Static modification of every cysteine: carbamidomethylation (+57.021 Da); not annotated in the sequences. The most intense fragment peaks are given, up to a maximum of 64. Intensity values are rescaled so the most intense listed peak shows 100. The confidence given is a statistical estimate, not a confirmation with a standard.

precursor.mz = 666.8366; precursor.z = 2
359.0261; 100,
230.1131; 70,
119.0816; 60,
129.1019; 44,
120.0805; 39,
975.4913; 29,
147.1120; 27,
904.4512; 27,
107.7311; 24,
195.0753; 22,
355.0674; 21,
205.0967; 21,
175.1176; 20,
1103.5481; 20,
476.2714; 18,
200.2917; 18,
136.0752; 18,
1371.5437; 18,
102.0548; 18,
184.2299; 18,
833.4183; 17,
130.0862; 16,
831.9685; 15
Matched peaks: {"147.1120": "y1", "476.2714": "y4", "833.4183": "y7", "904.4512": "y8", "975.4913": "y9", "1103.5481": "y10", "230.1131": "b2", "129.1019": "y1-H2O", "130.0862": "y1-NH3", "102.0548": "imm(E)"}
Plausible peptides:
* TQQAAEDLVETK (confidence 0.99)
PTMs: none
Molecular formula: C55H93N15O23
Precursor mass error: +1.3 ppm
Bond coverage: 6 of 11
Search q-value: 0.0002
Protein match: Nucleoprotein TPR/MLP1 domain-containing protein (ASPBRDRAFT_498567, A0A1L9UNR3)

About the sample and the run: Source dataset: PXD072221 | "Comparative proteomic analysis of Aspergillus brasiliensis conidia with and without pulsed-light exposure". The sample under study is from Aspergillus brasiliensis CBS 101740. Sample details: strain: CBS 101740; material: conidia; treatment: pulsed light; dose: 1.24 J/cm2. Protease for the digest: trypsin. The instrument in this experiment was Q Exactive HF.